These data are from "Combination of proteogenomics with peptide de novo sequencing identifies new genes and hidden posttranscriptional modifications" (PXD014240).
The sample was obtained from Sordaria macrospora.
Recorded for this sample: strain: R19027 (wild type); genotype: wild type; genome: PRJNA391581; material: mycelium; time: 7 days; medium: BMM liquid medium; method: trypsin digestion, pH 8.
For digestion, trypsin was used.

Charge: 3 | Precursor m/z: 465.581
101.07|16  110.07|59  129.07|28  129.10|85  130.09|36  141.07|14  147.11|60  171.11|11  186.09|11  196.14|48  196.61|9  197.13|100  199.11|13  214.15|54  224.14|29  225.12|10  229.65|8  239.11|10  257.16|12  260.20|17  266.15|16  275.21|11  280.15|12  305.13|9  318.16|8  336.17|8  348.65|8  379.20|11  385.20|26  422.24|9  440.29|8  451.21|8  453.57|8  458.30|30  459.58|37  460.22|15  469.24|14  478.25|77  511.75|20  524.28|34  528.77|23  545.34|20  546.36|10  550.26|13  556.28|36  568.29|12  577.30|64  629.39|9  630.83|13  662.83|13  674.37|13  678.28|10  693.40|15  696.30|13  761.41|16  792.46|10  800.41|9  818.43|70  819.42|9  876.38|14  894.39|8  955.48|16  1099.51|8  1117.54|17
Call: QLPTHGSESPTIK 99%
PTMs: none; Theoretical neutral mass: 1393.7201 Da; Matched intensity: 62%; Protein match: Cellular morphogenesis protein (SMACR_00426, A0A8S8ZSJ4); Residues: 128-140; Protein's organism: Sordaria macrospora; Precursor neutral mass: 1393.721 Da
Annotation:
101.07 a1
110.07 imm H
129.10 y1-H2O
130.09 y1-NH3
147.11 y1
171.11 int. PT-CO
199.11 int. PT
214.15 a2
224.14 b2-H2O
225.12 b2-NH3
229.65 y4²⁺
239.11 int. TH
260.20 y2
280.15 b5-H2O²⁺
318.16 int. PTH-H2O
336.17 int. PTH
385.20 y11³⁺
422.24 b4-H2O
440.29 y4-H2O
458.30 y4
459.58 parent-H2O³⁺
460.22 b9-H2O²⁺
469.24 y9-H2O²⁺
478.25 y9²⁺
528.77 y10²⁺
545.34 y5
568.29 y11-H2O²⁺
577.30 y11²⁺
674.37 y6
761.41 y7
800.41 y8-H2O
818.43 y8
955.48 y9